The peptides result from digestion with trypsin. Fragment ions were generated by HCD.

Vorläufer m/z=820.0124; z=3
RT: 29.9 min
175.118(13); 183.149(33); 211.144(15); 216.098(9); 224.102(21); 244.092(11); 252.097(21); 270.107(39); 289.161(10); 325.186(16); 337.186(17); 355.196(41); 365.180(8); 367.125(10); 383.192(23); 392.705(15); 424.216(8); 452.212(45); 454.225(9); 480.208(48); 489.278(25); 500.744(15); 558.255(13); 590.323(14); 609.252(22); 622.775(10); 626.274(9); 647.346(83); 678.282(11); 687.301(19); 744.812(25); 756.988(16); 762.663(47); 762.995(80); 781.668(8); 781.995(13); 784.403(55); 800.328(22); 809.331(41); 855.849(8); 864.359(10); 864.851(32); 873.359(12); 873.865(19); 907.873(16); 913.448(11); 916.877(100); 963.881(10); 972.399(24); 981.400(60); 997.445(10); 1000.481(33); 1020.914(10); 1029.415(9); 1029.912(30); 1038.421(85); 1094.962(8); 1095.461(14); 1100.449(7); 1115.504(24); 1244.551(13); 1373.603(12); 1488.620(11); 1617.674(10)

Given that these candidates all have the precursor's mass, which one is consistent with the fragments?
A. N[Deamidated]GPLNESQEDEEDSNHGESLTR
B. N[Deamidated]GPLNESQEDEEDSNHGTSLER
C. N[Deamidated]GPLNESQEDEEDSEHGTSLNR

N[Deamidated]GPLNESQEDEEDSEHGTSLNR, candidate C. The counts of b and y ions that match are 22 for A, 22 for B and 28 for C.

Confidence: secure, 99%
Explained peaks:
916.877: y16^2
1038.421: y18^2
647.346: y6
762.995: y20^3 13C
981.400: y17^2
784.403: y7
480.208: b5-NH3
762.663: y20^3
809.331: y14^2
355.196: a4
270.107: b3
1000.481: y9
183.149: int. PL-CO
864.851: y15-NH3^2
1029.912: y18-NH3^2
744.812: y13^2
489.278: y4
972.399: y17-H2O^2
1115.504: y10
383.192: b4
609.252: b6-NH3
800.328: y14-H2O^2
252.097: b3-H2O
873.865: y15^2 13C
687.301: y12^2
907.873: y16-H2O^2
325.186: int. PLN
392.705: y7^2
500.744: y9^2
211.144: int. PL
590.323: y5
1095.461: y19^2 13C
558.255: y10^2
1244.551: y11
781.995: y21^3 13C
175.118: y1
873.359: y15^2
1373.603: y12
913.448: y8
1488.620: y13
244.092: int. NE
622.775: y11^2
1617.674: y14
864.359: y15-H2O^2
289.161: y2
1029.415: y18-H2O^2
216.098: int. SQ
626.274: b6
781.668: y21^3
1094.962: y19^2
365.180: b4-H2O